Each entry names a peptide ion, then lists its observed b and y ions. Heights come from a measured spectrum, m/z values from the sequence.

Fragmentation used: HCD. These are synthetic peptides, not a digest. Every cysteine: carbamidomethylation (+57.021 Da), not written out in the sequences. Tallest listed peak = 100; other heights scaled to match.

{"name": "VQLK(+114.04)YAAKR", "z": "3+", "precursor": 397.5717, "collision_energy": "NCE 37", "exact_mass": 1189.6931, "Mz": [608.352,445.288,175.119,374.251,850.489,228.134,303.214,425.748,482.290,508.798,304.679,963.573], "intensity": [100,51,46,26,21,13,10,9,6,5,3,3], "ion": ["y5","y4","y1","y3","y6","b2","y2","y6^2","y7^2","b8^2","y5^2","y7"]}

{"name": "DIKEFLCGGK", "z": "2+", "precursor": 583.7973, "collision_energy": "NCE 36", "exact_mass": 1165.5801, "Mz": [810.381,421.186,681.339,938.476,469.742,261.156,534.270,204.134,147.113,486.256,526.284,229.118,633.324,746.408], "intensity": [100,66,62,47,45,34,32,14,12,11,7,5,4,1], "ion": ["y7","y4","y6","y8","y8^2","y3","y5","y2","y1","b4","y9^2","b2","b5","b6"]}

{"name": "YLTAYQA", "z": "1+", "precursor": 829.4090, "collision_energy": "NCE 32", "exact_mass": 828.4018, "Mz": [277.155,378.202,218.114,449.239,381.177,612.303,740.361], "intensity": [100,85,65,47,41,22,7], "ion": ["b2","b3","y2","b4","y3","b5","b6"]}

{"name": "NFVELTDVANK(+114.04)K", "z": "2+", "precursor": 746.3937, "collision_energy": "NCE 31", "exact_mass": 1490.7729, "Mz": [262.119,1131.600,361.187,889.474,1002.558,1230.669,574.331,788.426,503.294,673.399,490.230,389.251,615.838,147.113,603.314,689.372,501.783,704.361,566.304,819.388,918.457], "intensity": [100,85,82,82,53,44,40,40,30,30,29,19,8,5,5,5,4,3,2,2,2], "ion": ["b2","y9","b3","y7","y8","y10","y4","y6","y3","y5","b4","y2","y10^2","y1","b5","y11^2","y8^2","b6","y9^2","b7","b8"]}

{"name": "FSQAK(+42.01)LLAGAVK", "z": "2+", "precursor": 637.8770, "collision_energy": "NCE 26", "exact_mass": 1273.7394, "Mz": [912.588,671.445,841.551,558.361,445.277,520.827,374.240,564.343,1040.646,147.113,434.203,363.166,604.309,235.108,246.181,717.393,1127.678,830.477,1128.641,317.218,901.514,1029.573,456.797,421.279,479.771], "intensity": [100,79,70,52,50,50,36,32,26,21,21,19,18,17,14,11,9,8,7,6,6,6,4,3,2], "ion": ["y9","y7","y8","y6","y5","y10^2","y4","y11^2","y10","y1","b4","b3","b5","b2","y2","b6","y11","b7","b11","y3","b8","b10","y9^2","y8^2","b9^2"]}

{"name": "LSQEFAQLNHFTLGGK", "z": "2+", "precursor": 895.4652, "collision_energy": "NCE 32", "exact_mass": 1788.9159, "Mz": [1185.637,261.156,873.458,986.542,1332.706,1114.600,475.287,759.415,374.240,622.356,458.225,838.923,1461.749,666.857,204.134,1315.643,1168.575,731.378,147.113,329.182,795.407,201.123,605.293,1416.691,658.325,676.330,804.389,593.322,1529.775,917.473,557.804,1586.796,1031.516,1589.807,1643.818,1676.839], "intensity": [100,93,69,68,66,50,49,48,44,44,40,37,37,26,24,24,23,20,18,18,18,14,14,11,10,10,10,9,9,6,5,4,2,2,2,2], "ion": ["y11","y3","y8","y9","y12","y10","y5","y7","y4","y6","b4","y15^2","y13","y12^2","y2","b11","b10","y13^2","y1","b3","y14^2","b2","b5","b12","b11^2","b6","b7","y11^2","b13","b8","y10^2","b14","b9","y14","b15","y15"]}

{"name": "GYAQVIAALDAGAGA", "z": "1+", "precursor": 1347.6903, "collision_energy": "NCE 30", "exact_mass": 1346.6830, "Mz": [519.256,774.414,703.377,632.340,420.188,292.129,887.499,221.092,346.172,1002.525,461.199,1073.563,1130.584], "intensity": [100,100,77,65,56,41,35,22,20,18,12,12,11], "ion": ["b5","b8","b7","b6","b4","b3","b9","b2","y5","b10","y6","b11","b12"]}

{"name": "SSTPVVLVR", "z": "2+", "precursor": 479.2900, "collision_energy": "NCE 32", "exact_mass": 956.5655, "Mz": [682.461,341.734,486.340,585.408,387.271,175.119,392.258,783.509,175.071,274.187], "intensity": [100,71,65,33,21,10,8,8,7,5], "ion": ["y6","y6^2","y4","y5","y3","y1","y7^2","y7","b2","y2"]}

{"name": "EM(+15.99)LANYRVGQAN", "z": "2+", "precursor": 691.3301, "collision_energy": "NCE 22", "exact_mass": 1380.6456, "Mz": [277.085,204.098,921.454,625.303,644.347,992.491,1105.575,488.246,390.169,807.411,133.061,389.178,993.482,589.785,461.206,553.291,332.156,894.414,1178.562,575.249,738.313,626.809,1050.504,525.755,496.749,1249.599,497.245], "intensity": [100,95,95,82,76,65,61,59,58,58,54,50,42,39,35,22,20,20,14,12,11,9,7,5,4,4,3], "ion": ["b2","y2","y8","b11^2","y6","y9","y10","y5","b3","y7","y1","y4","b8","b10^2","b4","y10^2","y3","b7","b10","b5","b6","y11^2","b9","b9^2","y9^2","b11","b8^2"]}

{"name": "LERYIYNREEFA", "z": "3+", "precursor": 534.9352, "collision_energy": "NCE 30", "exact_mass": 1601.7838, "Mz": [675.382,651.310,765.353,838.446,562.298,952.489,745.357,680.836,928.416,399.235,243.134,281.653,338.195,464.712,419.727,476.748,683.841], "intensity": [100,66,63,38,34,20,18,17,16,12,7,4,3,3,2,2,2], "ion": ["b5","y5","y6","b6","b4","b7","y11^2","y10^2","y7","b3","b2","b4^2","b5^2","y7^2","b6^2","b7^2","b10^2"]}

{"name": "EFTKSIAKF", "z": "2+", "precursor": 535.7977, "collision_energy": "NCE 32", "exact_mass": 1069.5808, "Mz": [794.477,166.086,294.181,565.334,453.258,693.429,277.118,365.218,777.414,471.276,397.742,593.293,905.509,706.377,478.302,347.218,378.166,506.261,941.545], "intensity": [100,86,84,63,48,42,38,38,33,32,25,22,17,15,12,10,10,8,8], "ion": ["y7","y1","y2","y5","b8^2","y6","b2","y3","b7","y8^2","y7^2","b5","b8","b6","y4","y6^2","b3","b4","y8"]}

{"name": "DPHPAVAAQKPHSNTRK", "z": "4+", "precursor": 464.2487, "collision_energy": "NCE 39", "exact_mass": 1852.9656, "Mz": [839.448,420.228,605.337,350.146,742.395,371.701,502.283,518.236,619.342,484.275,583.823,617.304,668.876,967.543,518.305,548.305,704.394,147.113,447.199,404.262,1095.602,259.622,303.172], "intensity": [100,27,27,18,17,16,14,14,14,11,10,10,10,9,6,5,5,4,4,3,3,2,2], "ion": ["y7","y7^2","y5","b3","y6","y6^2","y14^3","b5","y11^2","y8^2","y10^2","b6","y12^2","y8","y4","y9^2","y13^2","y1","b4","y3","y9","b5^2","y5^2"]}

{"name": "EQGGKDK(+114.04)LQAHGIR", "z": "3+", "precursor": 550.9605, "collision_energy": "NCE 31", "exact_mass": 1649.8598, "Mz": [697.387,553.320,482.283,681.379,345.224,668.876,576.318,640.365,241.645,518.804,258.108,175.119,794.463,277.164,397.735,341.193,761.416,1036.601,1151.628,288.203,485.751,615.273,738.881], "intensity": [100,39,29,24,21,13,11,11,10,10,9,8,7,4,4,3,3,3,3,2,2,2,1], "ion": ["y12^2","y5","y4","y6","y3","y11^2","y9^2","y10^2","y4^2","y8^2","b2","y1","y7","y5^2","y7^2","y6^2","y13^2","y8","y9","y2","b8^2","b6","b13^2"]}

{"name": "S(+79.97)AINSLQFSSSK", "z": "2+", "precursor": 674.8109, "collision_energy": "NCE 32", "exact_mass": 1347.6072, "Mz": [997.495,883.452,555.277,683.336,352.127,408.209,796.420,321.177,234.145,239.043,1110.579,147.113,555.793,1181.616], "intensity": [100,37,31,26,22,22,19,13,8,7,6,5,1,1], "ion": ["y9","y8","y5","y6","b3","y4","y7","y3","y2","b2","y10","y1","y10^2","y11"]}